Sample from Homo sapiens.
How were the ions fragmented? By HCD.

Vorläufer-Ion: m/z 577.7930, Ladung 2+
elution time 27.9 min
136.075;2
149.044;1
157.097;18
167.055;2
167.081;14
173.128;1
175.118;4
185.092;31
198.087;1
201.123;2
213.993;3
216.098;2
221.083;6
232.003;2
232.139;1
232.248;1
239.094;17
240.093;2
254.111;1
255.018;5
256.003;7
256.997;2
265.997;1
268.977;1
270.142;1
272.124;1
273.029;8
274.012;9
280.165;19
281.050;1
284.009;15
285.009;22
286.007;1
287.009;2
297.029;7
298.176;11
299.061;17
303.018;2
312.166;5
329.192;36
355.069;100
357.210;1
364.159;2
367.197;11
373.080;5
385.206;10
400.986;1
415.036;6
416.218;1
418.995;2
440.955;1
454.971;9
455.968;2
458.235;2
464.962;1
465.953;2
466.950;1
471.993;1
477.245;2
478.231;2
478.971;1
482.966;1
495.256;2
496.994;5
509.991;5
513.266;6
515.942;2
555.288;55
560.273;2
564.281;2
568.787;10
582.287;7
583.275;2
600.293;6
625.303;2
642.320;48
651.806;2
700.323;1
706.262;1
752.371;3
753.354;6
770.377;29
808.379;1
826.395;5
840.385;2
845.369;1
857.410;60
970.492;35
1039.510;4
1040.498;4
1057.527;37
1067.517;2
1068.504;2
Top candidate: PSLSQSPEPGR, probability 0.99
Modified residues: none | Formula: C48H79N15O18 | Theoretical neutral mass: 1153.5728 Da | Error: -1.1 ppm | Matched intensity: 61% | Cleavages seen: 10 of 10 | Source protein: Reticulon-2 (RTN2, O75298) | Species: Homo sapiens | Measured neutral mass: 1153.571 Da | Residues whose order the peaks leave open: none
Fragment assignments:
ion	m/z
y8	857.410
y5	555.288
y6	642.320
y10	1057.527
y3	329.192
y9	970.492
b2	185.092
y7	770.377
b3-H2O	280.165
a2	157.097
b2-H2O	167.081
b3	298.176
b4-H2O	367.197
b4	385.206
p-H2O++	568.787
b6-H2O	582.287
b6	600.293
b5	513.266
y7-NH3	753.354
y3-NH3	312.166
b8	826.395
y10-NH3	1040.498
y1	175.118
y10-H2O	1039.510
y7-H2O	752.371
int SQ	216.098
b5-H2O	495.256
int SL	201.123
y4	458.235
y8-NH3	840.385
b6-NH3	583.275
y2	232.139
a4	357.210
b8-H2O	808.379
int SL-CO	173.128
int SQ-H2O	198.087